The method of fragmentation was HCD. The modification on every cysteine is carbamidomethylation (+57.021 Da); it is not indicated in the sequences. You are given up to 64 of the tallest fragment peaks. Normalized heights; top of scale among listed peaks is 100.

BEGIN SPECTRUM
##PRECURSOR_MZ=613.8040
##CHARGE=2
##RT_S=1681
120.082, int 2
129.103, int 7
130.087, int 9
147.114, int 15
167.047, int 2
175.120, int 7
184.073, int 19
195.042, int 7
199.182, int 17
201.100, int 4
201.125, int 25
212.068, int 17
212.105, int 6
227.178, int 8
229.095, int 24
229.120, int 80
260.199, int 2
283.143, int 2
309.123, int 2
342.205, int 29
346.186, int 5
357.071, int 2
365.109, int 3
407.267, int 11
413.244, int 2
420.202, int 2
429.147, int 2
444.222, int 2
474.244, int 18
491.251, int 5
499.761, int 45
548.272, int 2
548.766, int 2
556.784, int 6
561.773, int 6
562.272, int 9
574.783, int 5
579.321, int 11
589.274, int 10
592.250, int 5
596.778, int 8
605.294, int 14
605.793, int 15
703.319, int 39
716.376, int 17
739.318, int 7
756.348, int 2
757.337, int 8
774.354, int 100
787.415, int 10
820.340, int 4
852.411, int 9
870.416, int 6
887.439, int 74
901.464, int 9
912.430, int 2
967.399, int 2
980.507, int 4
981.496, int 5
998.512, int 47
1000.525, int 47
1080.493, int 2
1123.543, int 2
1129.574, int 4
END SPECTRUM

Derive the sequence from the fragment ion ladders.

Taking the precursor at m/z 613.8040 with its charge of 2+, we get a neutral mass of 1225.593 Da.

The y ions, taken from the C-terminus, build up from water plus a proton (19.018):
y1 147.114: +128.096 = K
y2 260.199: +113.085 = L/I
y3 407.267: +147.068 = F
y5 579.321: +172.054 = a gap that fits D + G (order open)
y6 716.376: +137.055 = H
y7 787.415: +71.039 = A
y8 901.464: +114.049 = N
y9 998.512: +97.048 = P
Subtract the last y ion from the whole peptide (MH+): 228.09 = a gap that fits M + P, or N + N (order open)

b ladder as read from the N-terminus, with a proton (1.007) as the base:
b2 229.095: +228.088 = a gap that fits M + P, or N + N (order open)
b 820.340: +591.245 = residues left unassigned
b 967.399: +147.059 = F
b 1080.493: +113.094 = L/I
Subtracting water and the last b ion from MH+: 128.10 = K

These steps get as far as <228.088>PNAH<172.054>FLK, leaving the gaps open. L = Leu or Ile.

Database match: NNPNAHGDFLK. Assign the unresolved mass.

NN accounts for the 228.088 gap (calc. 228.086).
GD accounts for the 172.054 gap (calc. 172.048).
Total: 1225.584 Da calculated, 1225.593 Da from the precursor.

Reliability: 0.99
Annotated peaks:
147.114  y1
260.199  y2
407.267  y3
579.321  y5
716.376  y6
787.415  y7
901.464  y8
998.512  y9
499.761  y9²⁺
556.784  y10²⁺
229.095  b2
820.340  b8
967.399  b9
1080.493  b10
129.103  y1-H2O
130.087  y1-NH3
980.507  y9-H2O
981.496  y9-NH3
491.251  y9-NH3²⁺
548.272  y10-NH3²⁺
212.068  b2-NH3
309.123  b3-NH3
201.100  a2
605.294  p-NH3²⁺
283.143  internal PNA
420.202  internal PNAH
592.250  internal PNAHGD
120.082  imm. F
605.793  p-NH3²⁺ 13C